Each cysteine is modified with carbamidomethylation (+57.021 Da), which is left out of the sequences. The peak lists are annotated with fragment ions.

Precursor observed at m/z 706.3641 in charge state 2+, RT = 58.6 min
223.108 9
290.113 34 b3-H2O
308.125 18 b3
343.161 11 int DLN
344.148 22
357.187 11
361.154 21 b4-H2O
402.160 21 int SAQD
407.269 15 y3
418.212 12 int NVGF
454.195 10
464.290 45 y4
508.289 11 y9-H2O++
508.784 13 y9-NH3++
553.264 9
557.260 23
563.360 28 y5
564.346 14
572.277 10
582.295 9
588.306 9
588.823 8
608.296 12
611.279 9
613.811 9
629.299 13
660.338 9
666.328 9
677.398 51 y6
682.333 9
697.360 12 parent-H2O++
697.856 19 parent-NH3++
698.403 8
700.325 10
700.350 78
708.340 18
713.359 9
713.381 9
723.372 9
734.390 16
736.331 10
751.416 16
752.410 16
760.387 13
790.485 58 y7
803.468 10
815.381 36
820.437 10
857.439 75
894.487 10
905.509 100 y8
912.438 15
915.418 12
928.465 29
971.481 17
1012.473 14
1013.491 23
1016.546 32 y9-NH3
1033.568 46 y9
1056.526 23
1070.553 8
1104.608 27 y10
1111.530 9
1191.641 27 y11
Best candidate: GYSAQDLNVGFLK
Certainty: moderate
Competing matches: GYSAQDLNVGFIK, very weak
Leucine and isoleucine cannot be told apart here.
Observed mass: 1410.714 Da
Likely co-fragmented peptide: LGWQIDPFGHSR, 2+, precursor 706.86. Ions: y6 700.350, b6 713.359, y7 815.381, y8 928.465, y9 1056.526

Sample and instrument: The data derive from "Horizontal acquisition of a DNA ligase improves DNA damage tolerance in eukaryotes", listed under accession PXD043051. Species: Adineta vaga. Sample conditions: material: whole animal soluble protein extract. Proteins were subjected to digestion with trypsin. Data acquired on timsTOF Pro.